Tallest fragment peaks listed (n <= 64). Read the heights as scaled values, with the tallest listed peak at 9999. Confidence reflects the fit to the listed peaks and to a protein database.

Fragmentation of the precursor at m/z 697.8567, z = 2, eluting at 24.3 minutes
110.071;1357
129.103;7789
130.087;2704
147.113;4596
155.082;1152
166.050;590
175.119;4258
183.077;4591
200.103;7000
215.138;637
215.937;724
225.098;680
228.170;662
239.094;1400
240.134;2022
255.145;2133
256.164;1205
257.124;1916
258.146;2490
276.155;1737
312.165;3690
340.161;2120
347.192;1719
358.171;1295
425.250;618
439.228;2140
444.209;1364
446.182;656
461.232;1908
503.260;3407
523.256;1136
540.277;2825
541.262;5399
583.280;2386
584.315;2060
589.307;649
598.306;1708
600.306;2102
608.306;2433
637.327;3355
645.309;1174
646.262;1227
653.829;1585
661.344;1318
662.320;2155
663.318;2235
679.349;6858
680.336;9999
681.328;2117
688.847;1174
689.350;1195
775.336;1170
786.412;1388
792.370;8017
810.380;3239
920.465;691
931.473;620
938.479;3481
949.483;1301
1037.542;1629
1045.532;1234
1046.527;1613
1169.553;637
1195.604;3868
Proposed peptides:
1) AQGTVKWFNSEK: 99%
Mods: none
Theoretical neutral mass: 1393.6990 Da
Matched intensity: 44%
Backbone bonds with an ion: 7 of 11
Protein match: Cold-shock protein nucleic acid-binding domain (cspD, Q0RT26)
Protein's organism: Frankia alni
Observed mass: 1393.699 Da
Order not fixed by the main ion series: A1-Q2, W7-S10
Annotation: y(1)-H2O (129.103), y(1)-NH3 (130.087), y(1) (147.113), b(2)-NH3 (183.077), b(2) (200.103), b(3) (257.124), y(2)-H2O (258.146), y(2) (276.155), b(4)-H2O (340.161), b(4) (358.171), b(5)-H2O (439.228), y(7)-NH3^2 (461.232), y(10)-H2O^2 (589.307), y(10)^2 (598.306), y(11)-NH3^2 (653.829), p-H2O^2 (688.847), p-NH3^2 (689.350), y(6)-H2O (792.370), y(6) (810.380), y(7)-H2O (920.465), y(7) (938.479), y(8) (1037.542), y(10) (1195.604)

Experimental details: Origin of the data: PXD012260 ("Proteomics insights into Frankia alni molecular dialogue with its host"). The sample was taken from Frankia alni ACN14a. Experimental condition: strain: ACN14a. Proteolysis was carried out with trypsin. Data were collected on Q Exactive.